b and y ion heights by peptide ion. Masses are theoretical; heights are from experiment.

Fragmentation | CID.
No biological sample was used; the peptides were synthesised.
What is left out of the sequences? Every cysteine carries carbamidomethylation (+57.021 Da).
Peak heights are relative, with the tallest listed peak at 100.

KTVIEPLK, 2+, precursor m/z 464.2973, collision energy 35
peak 147.113 I=6 [y1]
peak 230.150 I=4 [b2]
peak 329.218 I=2 [b3]
peak 357.250 I=29 [y3]
peak 442.302 I=8 [b4]
peak 486.292 I=6 [y4]
peak 571.345 I=12 [b5]
peak 599.376 I=17 [y5]
peak 698.445 I=42 [y6]
peak 781.482 I=25 [b7]
peak 799.492 I=100 [y7]

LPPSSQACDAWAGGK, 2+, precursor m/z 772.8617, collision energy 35
peak 261.156 I=1 [y3]
peak 332.193 I=3 [y4]
peak 482.261 I=1 [b5]
peak 518.272 I=1 [y5]
peak 589.309 I=9 [y6]
peak 610.320 I=4 [b6]
peak 667.793 I=37 [y13^2]
peak 681.357 I=5 [b7]
peak 704.336 I=7 [y7]
peak 716.320 I=100 [y14^2]
peak 841.387 I=2 [b8]
peak 864.367 I=7 [y8]
peak 935.404 I=8 [y9]
peak 956.414 I=6 [b9]
peak 1027.451 I=4 [b10]
peak 1063.463 I=5 [y10]
peak 1150.495 I=5 [y11]
peak 1213.531 I=2 [b11]
peak 1237.527 I=4 [y12]
peak 1284.568 I=4 [b12]
peak 1334.579 I=48 [y13]
peak 1398.611 I=1 [b14]

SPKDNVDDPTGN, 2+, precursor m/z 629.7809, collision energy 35
peak 190.082 I=4 [y2]
peak 291.130 I=2 [y3]
peak 388.183 I=57 [y4]
peak 428.214 I=3 [b4]
peak 484.720 I=4 [b9^2]
peak 503.210 I=36 [y5]
peak 535.243 I=4 [b10^2]
peak 537.739 I=4 [y10^2]
peak 542.257 I=8 [b5]
peak 563.754 I=25 [b11^2]
peak 586.265 I=4 [y11^2]
peak 618.237 I=14 [y6]
peak 641.325 I=19 [b6]
peak 717.305 I=5 [y7]
peak 756.352 I=30 [b7]
peak 871.379 I=100 [b8]
peak 946.375 I=4 [y9]
peak 968.432 I=2 [b9]
peak 1069.480 I=6 [b10]
peak 1126.501 I=22 [b11]
peak 1171.523 I=1 [y11]

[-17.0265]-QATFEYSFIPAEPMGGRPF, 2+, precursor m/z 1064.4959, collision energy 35
peak 419.240 I=1 [y3]
peak 431.193 I=6 [b4]
peak 476.262 I=2 [y4]
peak 533.283 I=5 [y5]
peak 560.235 I=29 [b5]
peak 664.324 I=1 [y6]
peak 723.298 I=55 [b6]
peak 761.376 I=100 [y7]
peak 810.330 I=8 [b7]
peak 849.403 I=1 [y15^2]
peak 890.419 I=20 [y8]
peak 922.937 I=3 [y16^2]
peak 933.430 I=5 [b17^2]
peak 957.399 I=6 [b8]
peak 961.456 I=2 [y9]
peak 973.461 I=1 [y17^2]
peak 1008.980 I=2 [y18^2]
peak 1058.509 I=49 [y10]
peak 1070.483 I=25 [b9]
peak 1171.593 I=24 [y11]
peak 1238.573 I=4 [b11]
peak 1318.661 I=3 [y12]
peak 1367.615 I=6 [b12]
peak 1405.693 I=6 [y13]
peak 1568.757 I=1 [y14]
peak 1595.709 I=1 [b14]
peak 1865.853 I=4 [b17]

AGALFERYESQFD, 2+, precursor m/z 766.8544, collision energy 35
peak 281.113 I=16 [y2]
peak 313.187 I=3 [b4]
peak 409.172 I=4 [y3]
peak 454.735 I=5 [b8^2]
peak 460.255 I=6 [b5]
peak 472.709 I=17 [y7^2]
peak 496.204 I=19 [y4]
peak 519.256 I=5 [b9^2]
peak 537.230 I=3 [y8^2]
peak 562.772 I=10 [b10^2]
peak 589.298 I=4 [b6]
peak 610.765 I=3 [y9^2]
peak 625.246 I=11 [y5]
peak 626.801 I=65 [b11^2]
peak 667.307 I=5 [y10^2]
peak 700.336 I=100 [b12^2]
peak 702.825 I=26 [y11^2]
peak 731.336 I=7 [y12^2]
peak 745.399 I=14 [b7]
peak 788.310 I=5 [y6]
peak 908.462 I=13 [b8]
peak 944.411 I=6 [y7]
peak 1037.505 I=69 [b9]
peak 1073.453 I=9 [y8]
peak 1124.537 I=19 [b10]
peak 1220.522 I=10 [y9]
peak 1252.596 I=48 [b11]

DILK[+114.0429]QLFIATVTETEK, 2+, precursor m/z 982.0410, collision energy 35
peak 342.202 I=3 [b3]
peak 377.203 I=9 [y3]
peak 439.727 I=2 [y8^2]
peak 506.246 I=6 [y4]
peak 578.840 I=2 [b9^2]
peak 584.340 I=14 [b4]
peak 607.293 I=30 [y5]
peak 629.364 I=2 [b10^2]
peak 678.898 I=1 [b11^2]
peak 706.362 I=16 [y6]
peak 712.399 I=12 [b5]
peak 729.422 I=2 [b12^2]
peak 793.943 I=8 [b13^2]
peak 807.409 I=53 [y7]
peak 811.443 I=52 [y13^2]
peak 825.483 I=28 [b6]
peak 844.467 I=3 [b14^2]
peak 867.985 I=50 [y14^2]
peak 878.447 I=100 [y8]
peak 924.527 I=31 [y15^2]
peak 972.551 I=19 [b7]
peak 991.531 I=41 [y9]
peak 1085.635 I=44 [b8]
peak 1138.599 I=97 [y10]
peak 1156.672 I=22 [b9]
peak 1251.683 I=56 [y11]
peak 1257.720 I=8 [b10]
peak 1356.789 I=12 [b11]
peak 1379.742 I=68 [y12]
peak 1457.836 I=4 [b12]
peak 1586.879 I=4 [b13]
peak 1621.880 I=4 [y13]
peak 1687.927 I=2 [b14]
peak 1734.964 I=2 [y14]
peak 1816.969 I=2 [b15]

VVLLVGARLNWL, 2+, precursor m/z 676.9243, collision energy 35
peak 199.144 I=1 [b2]
peak 312.228 I=3 [b3]
peak 318.181 I=7 [y2]
peak 386.727 I=1 [y6^2]
peak 404.774 I=6 [b8^2]
peak 415.238 I=3 [y7^2]
peak 425.312 I=9 [b4]
peak 432.224 I=4 [y3]
peak 464.772 I=2 [y8^2]
peak 518.337 I=7 [b10^2]
peak 521.314 I=2 [y9^2]
peak 524.381 I=16 [b5]
peak 545.308 I=12 [y4]
peak 577.856 I=9 [y10^2]
peak 581.402 I=8 [b6]
peak 611.377 I=100 [b11^2]
peak 627.390 I=16 [y11^2]
peak 652.439 I=6 [b7]
peak 701.409 I=5 [y5]
peak 772.446 I=6 [y6]
peak 808.540 I=10 [b8]
peak 829.468 I=23 [y7]
peak 921.624 I=13 [b9]
peak 928.536 I=12 [y8]
peak 1035.667 I=20 [b10]
peak 1041.620 I=4 [y9]
peak 1154.704 I=3 [y10]
peak 1221.747 I=3 [b11]

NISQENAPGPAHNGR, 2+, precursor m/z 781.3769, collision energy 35
peak 346.183 I=6 [y3]
peak 483.242 I=11 [y4]
peak 495.747 I=2 [y10^2]
peak 554.279 I=2 [y5]
peak 572.267 I=4 [b5]
peak 624.297 I=4 [y12^2]
peak 651.332 I=10 [y6]
peak 667.813 I=48 [y13^2]
peak 686.310 I=4 [b6]
peak 694.321 I=2 [b14^2]
peak 708.354 I=7 [y7]
peak 724.355 I=10 [y14^2]
peak 757.348 I=26 [b7]
peak 805.406 I=100 [y8]
peak 876.443 I=19 [y9]
peak 990.486 I=12 [y10]
peak 1079.512 I=2 [b11]
peak 1119.529 I=9 [y11]
peak 1216.571 I=6 [b12]
peak 1247.588 I=3 [y12]
peak 1330.613 I=5 [b13]
peak 1334.620 I=9 [y13]

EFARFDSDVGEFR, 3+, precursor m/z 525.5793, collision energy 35
peak 304.164 I=10 [y5^2]
peak 322.187 I=7 [y2]
peak 361.677 I=2 [y6^2]
peak 405.193 I=3 [y7^2]
peak 451.230 I=9 [y3]
peak 484.709 I=2 [b8^2]
peak 504.257 I=2 [b4]
peak 508.251 I=100 [y4]
peak 534.243 I=8 [b9^2]
peak 536.241 I=2 [y9^2]
peak 607.320 I=13 [y5]
peak 614.291 I=3 [y10^2]
peak 627.275 I=2 [b11^2]
peak 649.810 I=7 [y11^2]
peak 722.347 I=4 [y6]
peak 723.344 I=3 [y12^2]
peak 809.379 I=3 [y7]
peak 968.411 I=2 [b8]

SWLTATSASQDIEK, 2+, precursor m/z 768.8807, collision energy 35
peak 274.119 I=20 [b2]
peak 276.155 I=7 [y2]
peak 387.203 I=13 [b3]
peak 389.239 I=5 [y3]
peak 439.217 I=2 [y8^2]
peak 488.250 I=15 [b4]
peak 489.741 I=2 [y9^2]
peak 504.266 I=29 [y4]
peak 559.287 I=18 [b5]
peak 575.783 I=3 [y11^2]
peak 632.325 I=46 [y5]
peak 660.335 I=20 [b6]
peak 719.357 I=89 [y6]
peak 725.365 I=7 [y13^2]
peak 747.367 I=20 [b7]
peak 790.394 I=59 [y7]
peak 818.404 I=15 [b8]
peak 877.426 I=73 [y8]
peak 905.436 I=9 [b9]
peak 978.474 I=100 [y9]
peak 1033.495 I=18 [b10]
peak 1049.511 I=37 [y10]
peak 1148.522 I=10 [b11]
peak 1150.559 I=61 [y11]
peak 1261.606 I=16 [b12]
peak 1263.643 I=25 [y12]
peak 1390.649 I=14 [b13]

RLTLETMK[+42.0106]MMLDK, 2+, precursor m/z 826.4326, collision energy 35
peak 262.140 I=24 [y2]
peak 270.192 I=3 [b2]
peak 357.711 I=11 [b6^2]
peak 371.240 I=3 [b3]
peak 375.224 I=26 [y3]
peak 404.209 I=5 [y6^2]
peak 423.231 I=5 [b7^2]
peak 484.324 I=7 [b4]
peak 506.264 I=24 [y4]
peak 508.284 I=22 [b8^2]
peak 520.253 I=4 [y8^2]
peak 573.804 I=27 [b9^2]
peak 584.774 I=6 [y9^2]
peak 613.367 I=38 [b5]
peak 637.305 I=36 [y5]
peak 639.324 I=9 [b10^2]
peak 641.316 I=9 [y10^2]
peak 691.840 I=63 [y11^2]
peak 714.414 I=11 [b6]
peak 748.382 I=22 [y12^2]
peak 753.380 I=16 [b12^2]
peak 807.410 I=54 [y6]
peak 845.455 I=28 [b7]
peak 938.451 I=12 [y7]
peak 1015.560 I=81 [b8]
peak 1039.498 I=39 [y8]
peak 1146.601 I=92 [b9]
peak 1168.541 I=29 [y9]
peak 1277.641 I=76 [b10]
peak 1281.625 I=4 [y10]
peak 1382.673 I=6 [y11]
peak 1390.725 I=100 [b11]
peak 1495.757 I=6 [y12]
peak 1505.752 I=83 [b12]

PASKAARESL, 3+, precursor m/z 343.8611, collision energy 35
peak 132.102 I=6 [y1]
peak 169.097 I=8 [b2]
peak 192.616 I=3 [b4^2]
peak 219.134 I=14 [y2]
peak 228.134 I=6 [b5^2]
peak 256.129 I=5 [b3]
peak 263.653 I=2 [b6^2]
peak 288.161 I=2 [y5^2]
peak 323.680 I=10 [y6^2]
peak 384.224 I=7 [b4]
peak 387.727 I=4 [y7^2]
peak 406.225 I=8 [b8^2]
peak 431.243 I=34 [y8^2]
peak 449.741 I=20 [b9^2]
peak 466.762 I=100 [y9^2]
peak 504.278 I=6 [y4]
peak 575.315 I=12 [y5]
peak 646.352 I=12 [y6]